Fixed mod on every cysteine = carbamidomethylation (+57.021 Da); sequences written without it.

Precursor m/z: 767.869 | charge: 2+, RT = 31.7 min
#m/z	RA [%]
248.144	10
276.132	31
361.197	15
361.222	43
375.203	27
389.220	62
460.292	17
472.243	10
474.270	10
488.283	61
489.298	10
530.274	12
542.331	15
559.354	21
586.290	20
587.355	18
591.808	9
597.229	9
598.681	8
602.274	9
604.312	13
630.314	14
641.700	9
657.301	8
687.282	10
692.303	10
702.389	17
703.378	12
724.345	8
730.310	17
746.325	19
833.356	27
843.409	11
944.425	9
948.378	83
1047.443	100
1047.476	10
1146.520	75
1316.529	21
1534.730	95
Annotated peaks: y3 = 375.203, y4 = 472.243, y6 = 586.290, y7 = 746.325, y8 = 833.356, y9 = 948.378, y10 = 1047.443, y11 = 1146.520, y12++ = 630.314, b3 = 276.132, b4 = 389.220, b5 = 488.283, b6 = 587.355, b7 = 702.389, y13-NH3++ = 657.301, a4 = 361.222, a5 = 460.292, parent = 1534.730
Match: FGAIVVDSCGGPEAR - 99%
PTMs: only the fixed ones
Formula: C65H103N19O22S
Matched intensity: 74%
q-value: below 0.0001
Organism: Caulobacter vibrioides
Observed mass: 1533.723 Da
Order not fixed by the main ion series: F1-A3, E13-R15

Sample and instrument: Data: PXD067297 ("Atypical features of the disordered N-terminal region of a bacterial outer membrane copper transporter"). The origin of the sample is Caulobacter vibrioides NA1000. The sample: strain: NA1000; medium: PYE. Proteolytic enzyme: trypsin. The spectra were recorded on timsTOF Pro.